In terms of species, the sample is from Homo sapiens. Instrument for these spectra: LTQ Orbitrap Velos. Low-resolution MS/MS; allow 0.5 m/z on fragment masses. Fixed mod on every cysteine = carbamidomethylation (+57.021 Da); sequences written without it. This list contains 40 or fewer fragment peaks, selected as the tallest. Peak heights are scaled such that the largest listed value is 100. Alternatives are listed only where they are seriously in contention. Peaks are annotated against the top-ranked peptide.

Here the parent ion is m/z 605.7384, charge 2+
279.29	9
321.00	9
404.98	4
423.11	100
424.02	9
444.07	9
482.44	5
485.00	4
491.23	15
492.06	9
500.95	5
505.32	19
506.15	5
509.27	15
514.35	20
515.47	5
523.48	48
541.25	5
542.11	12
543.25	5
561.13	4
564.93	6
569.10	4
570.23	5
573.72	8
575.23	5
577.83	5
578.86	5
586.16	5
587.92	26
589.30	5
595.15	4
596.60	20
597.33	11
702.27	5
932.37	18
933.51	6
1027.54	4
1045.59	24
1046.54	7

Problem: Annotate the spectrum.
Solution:
| m/z | ion |
|---|---|
| 279.29 | y2+ |
| 509.27 | y4+ |
| 514.35 | b4+ |
| 702.27 | b6+ |
| 932.37 | b8+ |
| 1045.59 | b9+ |
| 523.48 | b9++ |
| 1027.54 | b9-H2O+ |
| 491.23 | y8++ or y4-H2O+ |
| 596.60 | prec-H2O++ |
| 515.47 | b4+ 13C |
| 933.51 | b8+ 13C |
| 1046.54 | b9+ 13C |

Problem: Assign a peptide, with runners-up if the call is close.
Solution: DNHM[Oxidation]STDDLF
ID confidence: fairly high, 95%

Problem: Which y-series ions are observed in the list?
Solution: y2 and y4.

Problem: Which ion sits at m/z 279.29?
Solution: The ion y2+ gives the peak at m/z 279.29; it corresponds to the last 2 residues (LF), charge 1+.

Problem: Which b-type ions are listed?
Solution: b4, b6, b8 and b9.